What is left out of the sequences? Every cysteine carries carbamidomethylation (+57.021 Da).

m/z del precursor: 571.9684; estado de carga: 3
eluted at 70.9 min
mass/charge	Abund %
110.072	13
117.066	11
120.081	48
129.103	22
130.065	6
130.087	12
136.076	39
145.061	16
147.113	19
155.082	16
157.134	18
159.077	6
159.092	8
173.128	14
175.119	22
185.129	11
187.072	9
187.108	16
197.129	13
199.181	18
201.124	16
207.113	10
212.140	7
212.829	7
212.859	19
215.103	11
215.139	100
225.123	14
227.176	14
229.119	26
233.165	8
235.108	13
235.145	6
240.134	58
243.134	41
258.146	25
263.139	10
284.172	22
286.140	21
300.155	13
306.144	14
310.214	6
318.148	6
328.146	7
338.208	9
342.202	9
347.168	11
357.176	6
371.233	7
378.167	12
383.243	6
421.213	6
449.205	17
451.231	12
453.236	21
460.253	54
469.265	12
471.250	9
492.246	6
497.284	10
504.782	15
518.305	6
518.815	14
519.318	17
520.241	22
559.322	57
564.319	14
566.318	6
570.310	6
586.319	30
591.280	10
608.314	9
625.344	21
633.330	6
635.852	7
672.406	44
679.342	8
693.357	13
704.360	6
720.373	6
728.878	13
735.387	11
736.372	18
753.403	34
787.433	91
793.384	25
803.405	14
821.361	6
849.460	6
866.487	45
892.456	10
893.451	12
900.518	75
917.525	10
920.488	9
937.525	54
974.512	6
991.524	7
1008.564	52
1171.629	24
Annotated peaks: 147.113: y1; 284.172: y2; 383.243: y3; 497.284: y4; 625.344: y5; 753.403: y6; 866.487: y7; 937.525: y8; 469.265: y8 2+; 1008.564: y9; 504.782: y9 2+; 1171.629: y10; 586.319: y10 2+; 635.852: y11 2+; 728.878: y13 2+; 145.061: b2; 258.146: b3; 129.103: y1-H2O; 130.087: y1-NH3; 608.314: y5-NH3; 736.372: y6-NH3; 849.460: y7-NH3; 720.373: y13-NH3 2+; 240.134: b3-H2O; 117.066: a2; 286.140: int ADV; 300.155: int LAD; 306.144: int YAA; 378.167: int DVY; 449.205: int ADVY; 110.072: imm H; 136.076: imm Y
Likeliest peptide: GSLADVYAALQQNVHK (confidence 99%)
Molecular formula: C75H120N22O24; Error: -0.7 ppm; Matched intensity: 36%; Bond coverage: 13 of 15; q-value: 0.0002; Protein match: Acyl-CoA thioesterase 19 (acot19, Q5U3W6); Location: 274-289

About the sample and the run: Derived from Danio rerio. Recorded for this sample: material: gastrointestinal tract. Digest: trypsin. Mass spectrometer: Q Exactive HF. Fragmentation method: HCD.